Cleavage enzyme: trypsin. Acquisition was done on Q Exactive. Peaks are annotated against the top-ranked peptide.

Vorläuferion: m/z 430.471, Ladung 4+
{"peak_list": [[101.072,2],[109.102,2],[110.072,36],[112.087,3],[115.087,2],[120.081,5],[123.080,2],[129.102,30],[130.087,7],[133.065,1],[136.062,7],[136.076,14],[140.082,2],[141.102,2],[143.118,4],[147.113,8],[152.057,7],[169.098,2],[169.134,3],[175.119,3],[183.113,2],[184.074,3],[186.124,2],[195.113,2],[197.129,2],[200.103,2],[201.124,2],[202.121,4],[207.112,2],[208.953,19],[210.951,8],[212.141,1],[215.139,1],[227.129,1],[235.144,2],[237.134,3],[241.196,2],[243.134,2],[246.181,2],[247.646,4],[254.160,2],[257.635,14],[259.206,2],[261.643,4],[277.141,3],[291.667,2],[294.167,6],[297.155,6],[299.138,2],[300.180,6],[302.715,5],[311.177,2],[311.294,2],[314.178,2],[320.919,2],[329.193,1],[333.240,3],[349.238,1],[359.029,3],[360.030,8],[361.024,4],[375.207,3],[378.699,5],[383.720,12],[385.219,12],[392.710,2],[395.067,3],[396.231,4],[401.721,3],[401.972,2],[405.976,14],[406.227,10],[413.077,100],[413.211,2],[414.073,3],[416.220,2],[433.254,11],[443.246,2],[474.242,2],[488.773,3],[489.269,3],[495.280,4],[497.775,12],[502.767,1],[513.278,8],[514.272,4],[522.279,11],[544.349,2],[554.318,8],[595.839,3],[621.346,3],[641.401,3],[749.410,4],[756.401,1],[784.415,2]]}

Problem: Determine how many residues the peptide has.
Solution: 14 residues in total.

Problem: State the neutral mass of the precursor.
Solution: 1717.855 Da; that is (m/z − 1.00728) times 4.

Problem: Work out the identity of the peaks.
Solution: {"y1 +R": 175.119, "y3 +GP": 329.193, "y5 +PS": 513.278, "y7 2+ +PR": 383.720, "y8 2+ +V": 433.254, "y9 2+ +E": 497.775, "y10 2+ +L": 554.318, "b2 +HR": 294.167, "y2-H2O": 254.160, "y4-NH3 2+": 200.103, "y7-NH3": 749.410, "y7-NH3 2+": 375.207, "y9-H2O 2+": 488.773, "y11-H3PO4 2+": 595.839, "b2-NH3": 277.141, "b3-H2O": 413.211, "b3-H2O 2+": 207.112, "b4-H3PO4 2+": 257.635, "b5-H3PO4 2+": 314.178, "b6-H3PO4 2+": 378.699, "parent-H3PO4 4+": 405.976, "imm(H)": 110.072, "imm(R-NH3)": 112.087, "parent-H3PO4 4+ iso1": 406.227}

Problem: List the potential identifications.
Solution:
  HRHT[Phospho]LEVPRPSGPR	99%